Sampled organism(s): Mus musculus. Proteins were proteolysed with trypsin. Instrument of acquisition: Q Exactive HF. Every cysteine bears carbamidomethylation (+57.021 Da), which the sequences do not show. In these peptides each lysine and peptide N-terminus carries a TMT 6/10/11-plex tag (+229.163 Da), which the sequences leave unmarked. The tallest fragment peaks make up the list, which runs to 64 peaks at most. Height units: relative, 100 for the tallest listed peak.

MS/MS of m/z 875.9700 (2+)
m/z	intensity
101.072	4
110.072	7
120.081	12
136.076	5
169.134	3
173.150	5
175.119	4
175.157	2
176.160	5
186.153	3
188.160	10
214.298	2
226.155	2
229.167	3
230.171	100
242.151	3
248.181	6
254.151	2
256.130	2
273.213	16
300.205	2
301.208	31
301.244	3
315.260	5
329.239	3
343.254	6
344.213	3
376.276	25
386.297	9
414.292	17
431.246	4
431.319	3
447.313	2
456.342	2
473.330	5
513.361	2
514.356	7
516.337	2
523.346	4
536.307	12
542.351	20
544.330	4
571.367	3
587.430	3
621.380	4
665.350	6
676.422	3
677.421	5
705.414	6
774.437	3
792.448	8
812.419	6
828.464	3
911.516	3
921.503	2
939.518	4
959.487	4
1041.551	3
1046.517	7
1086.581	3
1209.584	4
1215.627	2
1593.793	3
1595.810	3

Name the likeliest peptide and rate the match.
ALQYSFFECK
Reliability: very high
Close rivals: none close

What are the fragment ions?
imm. Q = 101.07 | imm. F = 120.08 | imm. Y = 136.08 | whole tag = 230.17 | internal-LQ = 242.15 | a1 = 273.21 | b1 = 301.21 | y1 = 376.28 | a2 = 386.30 | b2 = 414.29 | a3 = 514.36 | y2 = 536.31 | b3 = 542.35 | y3 = 665.35 | a4 = 677.42 | b4 = 705.41 | b5-H2O = 774.44 | b5 = 792.45 | y4 = 812.42 | a6 = 911.52 | b6-H2O = 921.50 | b6 = 939.52 | y5 = 959.49 | y6 = 1046.52 | b7 = 1086.58 | y7 = 1209.58 | b8 = 1215.63

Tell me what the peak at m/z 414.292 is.
m/z 414.292 is due to b2, that is, the first 2 residues (AL), charge 1+.

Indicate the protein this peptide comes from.
Cytochrome c oxidase assembly factor 5 (Coa5, Q99M07), residues 49 to 58.